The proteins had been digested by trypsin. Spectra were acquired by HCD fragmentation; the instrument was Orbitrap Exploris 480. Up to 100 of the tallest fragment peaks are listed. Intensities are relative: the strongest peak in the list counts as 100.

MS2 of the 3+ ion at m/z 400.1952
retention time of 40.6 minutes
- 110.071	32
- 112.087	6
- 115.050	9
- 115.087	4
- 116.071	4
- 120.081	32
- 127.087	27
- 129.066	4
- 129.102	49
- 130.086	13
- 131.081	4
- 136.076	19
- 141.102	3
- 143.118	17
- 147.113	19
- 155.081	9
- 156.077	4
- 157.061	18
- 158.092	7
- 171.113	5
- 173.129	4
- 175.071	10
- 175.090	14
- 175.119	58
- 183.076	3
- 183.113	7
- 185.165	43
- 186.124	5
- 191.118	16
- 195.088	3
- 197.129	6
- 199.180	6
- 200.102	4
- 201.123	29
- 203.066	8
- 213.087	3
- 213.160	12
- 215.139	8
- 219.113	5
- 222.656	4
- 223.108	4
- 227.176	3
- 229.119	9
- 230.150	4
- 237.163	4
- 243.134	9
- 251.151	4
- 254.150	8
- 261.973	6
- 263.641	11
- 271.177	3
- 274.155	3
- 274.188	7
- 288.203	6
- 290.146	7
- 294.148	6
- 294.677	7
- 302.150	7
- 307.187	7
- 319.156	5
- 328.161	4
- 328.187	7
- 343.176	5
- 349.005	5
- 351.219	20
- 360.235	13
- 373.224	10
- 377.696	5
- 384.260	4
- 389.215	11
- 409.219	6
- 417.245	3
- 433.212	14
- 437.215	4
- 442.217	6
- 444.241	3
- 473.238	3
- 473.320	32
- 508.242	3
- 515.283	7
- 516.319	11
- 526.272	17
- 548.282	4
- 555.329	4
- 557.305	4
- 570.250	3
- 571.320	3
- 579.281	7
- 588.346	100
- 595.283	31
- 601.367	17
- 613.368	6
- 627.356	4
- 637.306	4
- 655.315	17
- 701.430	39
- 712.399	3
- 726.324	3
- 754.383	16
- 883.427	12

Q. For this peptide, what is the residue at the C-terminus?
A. The residue is arginine (R).

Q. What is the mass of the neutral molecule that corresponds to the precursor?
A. With 1.00728 as the proton mass, (m/z − 1.00728) × 3 = 1197.564 Da.

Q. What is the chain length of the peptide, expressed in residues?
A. Peptide length = 10 residues.

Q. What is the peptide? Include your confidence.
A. SDIEVEHVDR - confident, 99%

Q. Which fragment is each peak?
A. imm(H) at 110.071, imm(R-NH3) at 112.087, y1-NH3 at 158.092, a2 at 175.071, y1 at 175.119, b2 at 203.066, y4^2 at 263.641, y2 at 290.146, y5-H2O^2 at 319.156, y5^2 at 328.161, y6^2 at 377.696, y3 at 389.215, y7-H2O^2 at 433.212, y7^2 at 442.217, y4 at 526.272, y5-H2O at 637.306, y5 at 655.315, y6 at 754.383, y7 at 883.427

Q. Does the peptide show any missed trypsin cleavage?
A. None.

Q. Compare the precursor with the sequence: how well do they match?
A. m/z calculated: 400.1948. Resulting error: +1.0 ppm.

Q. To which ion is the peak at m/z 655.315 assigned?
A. The signal at m/z 655.315 corresponds to y5, namely the last 5 residues (EHVDR), charge 1+.